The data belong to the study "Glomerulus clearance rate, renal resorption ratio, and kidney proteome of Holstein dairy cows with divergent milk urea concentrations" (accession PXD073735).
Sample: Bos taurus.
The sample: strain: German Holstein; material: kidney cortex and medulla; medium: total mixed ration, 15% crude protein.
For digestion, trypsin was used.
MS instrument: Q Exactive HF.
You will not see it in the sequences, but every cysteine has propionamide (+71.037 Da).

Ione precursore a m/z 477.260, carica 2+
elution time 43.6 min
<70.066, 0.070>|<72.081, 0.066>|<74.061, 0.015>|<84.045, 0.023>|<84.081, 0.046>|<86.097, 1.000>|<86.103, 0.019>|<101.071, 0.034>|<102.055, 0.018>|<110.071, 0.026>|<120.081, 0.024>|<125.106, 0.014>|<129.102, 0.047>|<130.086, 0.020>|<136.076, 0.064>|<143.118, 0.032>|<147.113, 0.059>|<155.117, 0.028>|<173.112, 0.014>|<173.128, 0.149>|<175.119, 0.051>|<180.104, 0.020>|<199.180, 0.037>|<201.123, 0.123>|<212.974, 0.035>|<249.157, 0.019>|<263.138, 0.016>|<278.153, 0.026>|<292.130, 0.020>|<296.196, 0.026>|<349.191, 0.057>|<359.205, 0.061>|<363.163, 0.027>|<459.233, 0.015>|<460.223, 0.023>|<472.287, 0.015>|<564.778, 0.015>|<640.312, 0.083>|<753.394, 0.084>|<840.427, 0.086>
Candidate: LSLYQAMK 99%
Monoisotopic mass: 952.5052 Da
Matched intensity: 77%
Cleavages seen: 6 of 7
Protein match: Epiplakin 1 (EPPK1, A0A3Q1LMV9)
Residues: 944-951
Organism: Bos taurus
Measured neutral mass: 952.505 Da
Peak labels:
147.113,y1 +K
278.153,y2 +M
349.191,y3 +A
640.312,y5 +YQ
753.394,y6 +L
840.427,y7 +S
201.123,b2 +LS
129.102,y1-H2O
130.086,y1-NH3
460.223,y4-NH3
296.196,b3-H2O
173.128,a2
292.130,int(YQ)
363.163,int(YQA)
84.045,Imm-Q-NH3
84.081,Imm-K-NH3
86.097,Imm-L/I
101.071,Imm-Q
136.076,Imm-Y